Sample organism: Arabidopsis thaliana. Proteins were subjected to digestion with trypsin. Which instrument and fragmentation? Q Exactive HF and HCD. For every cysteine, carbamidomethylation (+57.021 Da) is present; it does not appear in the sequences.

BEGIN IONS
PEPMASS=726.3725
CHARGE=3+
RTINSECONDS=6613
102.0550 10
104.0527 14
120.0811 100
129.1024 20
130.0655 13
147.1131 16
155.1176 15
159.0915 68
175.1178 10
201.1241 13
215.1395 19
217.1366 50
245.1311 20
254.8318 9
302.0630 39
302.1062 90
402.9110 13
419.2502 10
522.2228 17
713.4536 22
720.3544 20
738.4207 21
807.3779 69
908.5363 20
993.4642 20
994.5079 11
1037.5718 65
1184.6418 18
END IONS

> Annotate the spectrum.
immonium F	120.0811
y7	807.3779
immonium W	159.0915
b10	1037.5718
b7	738.4207
b9	908.5363
y6	720.3544
y1-H2O	129.1024
y8	993.4642
b11	1184.6418
y4	522.2228
y1	147.1131
immonium M	104.0527
b8++	419.2502
immonium E	102.0550

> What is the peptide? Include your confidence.
VLARPNSVAEFWSVVDEMK, 99%

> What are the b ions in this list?
b7, b8, b9, b10 and b11.